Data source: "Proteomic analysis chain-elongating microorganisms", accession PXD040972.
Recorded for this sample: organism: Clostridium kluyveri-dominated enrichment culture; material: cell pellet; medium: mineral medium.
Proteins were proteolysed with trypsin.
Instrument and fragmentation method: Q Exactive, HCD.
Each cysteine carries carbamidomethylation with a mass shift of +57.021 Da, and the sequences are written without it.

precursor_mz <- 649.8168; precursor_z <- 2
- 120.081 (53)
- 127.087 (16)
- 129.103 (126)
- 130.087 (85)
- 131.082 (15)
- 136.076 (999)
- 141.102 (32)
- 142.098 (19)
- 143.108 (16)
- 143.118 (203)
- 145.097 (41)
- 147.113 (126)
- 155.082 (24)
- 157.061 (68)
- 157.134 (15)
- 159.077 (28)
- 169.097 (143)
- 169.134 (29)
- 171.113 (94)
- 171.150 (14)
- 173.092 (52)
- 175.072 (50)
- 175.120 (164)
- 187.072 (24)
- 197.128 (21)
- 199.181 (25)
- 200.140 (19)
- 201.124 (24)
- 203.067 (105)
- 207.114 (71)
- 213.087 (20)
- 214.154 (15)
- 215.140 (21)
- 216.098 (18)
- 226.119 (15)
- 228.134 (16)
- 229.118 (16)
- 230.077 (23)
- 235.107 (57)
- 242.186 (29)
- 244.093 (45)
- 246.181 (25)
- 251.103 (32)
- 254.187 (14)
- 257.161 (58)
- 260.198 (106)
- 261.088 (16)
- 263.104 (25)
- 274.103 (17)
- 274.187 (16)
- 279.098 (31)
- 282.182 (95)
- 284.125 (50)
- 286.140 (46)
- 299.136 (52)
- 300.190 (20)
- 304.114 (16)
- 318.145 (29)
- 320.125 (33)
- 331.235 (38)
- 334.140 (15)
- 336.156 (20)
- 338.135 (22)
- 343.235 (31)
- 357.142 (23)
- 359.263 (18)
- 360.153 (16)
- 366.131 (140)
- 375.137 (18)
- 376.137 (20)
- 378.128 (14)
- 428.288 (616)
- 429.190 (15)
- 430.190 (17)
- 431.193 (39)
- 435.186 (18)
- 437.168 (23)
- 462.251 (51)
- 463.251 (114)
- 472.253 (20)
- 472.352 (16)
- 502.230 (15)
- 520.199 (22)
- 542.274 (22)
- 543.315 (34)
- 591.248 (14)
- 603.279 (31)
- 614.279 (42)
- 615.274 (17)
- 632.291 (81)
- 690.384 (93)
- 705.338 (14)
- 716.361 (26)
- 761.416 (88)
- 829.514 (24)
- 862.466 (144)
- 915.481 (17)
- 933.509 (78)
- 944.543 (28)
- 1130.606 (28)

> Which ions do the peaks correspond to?
y1 +K = 147.113; y2 +I = 260.198; y3 +A = 331.235; y4 +P = 428.288; y5 +D = 543.315; y6 +F = 690.384; y7 +A = 761.416; y8 +T = 862.466; y9 +A = 933.509; b2 +SD = 203.067; b3 +Y = 366.131; b4 +A = 437.168; y1-H2O = 129.103; y1-NH3 = 130.087; y2-H2O = 242.186; b6-H2O = 591.248; a2 = 175.072; a3 = 338.135; internal-PA-CO = 141.102; internal-AT-CO = 145.097; internal-AT-H2O = 155.082; internal-PA = 169.097; internal-AT = 173.092; internal-YA-CO = 207.114; internal-DP = 213.087; internal-YA = 235.107; internal-DY-CO = 251.103; internal-FD = 263.104; internal-DY = 279.098; internal-PAI = 282.182; internal-DPA = 284.125; internal-YAT-H2O = 318.145; internal-AFD = 334.140; internal-YAT = 336.156; internal-FDP = 360.153; internal-AFDP = 431.193; internal-TAFD = 435.186; F immonium = 120.081; Y immonium = 136.076

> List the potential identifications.
SDYATAFDPAIK (confident, 99%)

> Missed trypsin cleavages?
None present.

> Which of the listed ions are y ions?
y1, y2, y3, y4, y5, y6, y7, y8 and y9.

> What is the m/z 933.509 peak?
m/z 933.509 = y9; the last 9 residues (ATAFDPAIK), charge 1+.

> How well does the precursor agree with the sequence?
theoretical_mz=649.8168; error=0.0 ppm.